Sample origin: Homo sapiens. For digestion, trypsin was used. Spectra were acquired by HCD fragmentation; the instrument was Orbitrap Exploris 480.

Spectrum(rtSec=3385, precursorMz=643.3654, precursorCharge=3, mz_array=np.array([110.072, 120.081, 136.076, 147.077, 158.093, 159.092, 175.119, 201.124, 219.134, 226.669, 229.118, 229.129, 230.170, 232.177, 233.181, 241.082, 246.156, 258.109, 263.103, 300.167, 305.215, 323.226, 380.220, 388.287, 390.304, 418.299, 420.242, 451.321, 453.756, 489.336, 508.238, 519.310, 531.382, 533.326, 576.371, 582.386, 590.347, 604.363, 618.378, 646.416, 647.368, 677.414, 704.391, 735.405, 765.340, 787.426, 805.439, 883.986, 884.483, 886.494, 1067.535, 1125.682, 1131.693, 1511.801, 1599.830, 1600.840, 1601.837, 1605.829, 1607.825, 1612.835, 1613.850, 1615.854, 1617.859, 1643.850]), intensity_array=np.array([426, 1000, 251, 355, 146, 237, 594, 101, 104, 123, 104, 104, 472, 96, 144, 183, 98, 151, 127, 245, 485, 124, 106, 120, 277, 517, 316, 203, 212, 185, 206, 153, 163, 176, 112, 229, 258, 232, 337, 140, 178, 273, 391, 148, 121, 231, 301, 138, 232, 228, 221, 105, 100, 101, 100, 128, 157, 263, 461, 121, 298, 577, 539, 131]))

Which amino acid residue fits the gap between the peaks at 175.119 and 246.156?
The residue matching the gap of 71.037 is alanine (A), residue mass 71.037.

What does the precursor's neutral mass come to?
Applying (m/z − 1.00728) × 3 yields 1927.074 Da.

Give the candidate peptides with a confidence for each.
(+304.21)-LAELK(+304.21)QEC(+45.99)LAR
Confidence: firm, 99%

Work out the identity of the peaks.
158.093 y1-NH3; 175.119 y1; 229.129 y2-NH3; 246.156 y2; 305.215 intact tag; 390.304 a1; 418.299 b1; 489.336 b2; 508.238 y4; 582.386 b5^2; 618.378 b3; 646.416 b6^2; 765.340 y6

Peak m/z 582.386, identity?
The ion at m/z 582.386 is b5^2, corresponding to the first 5 residues (LAELK), charge 2+.

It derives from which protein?
SAP domain-containing ribonucleoprotein (SARNP, P82979), residues 13 to 23.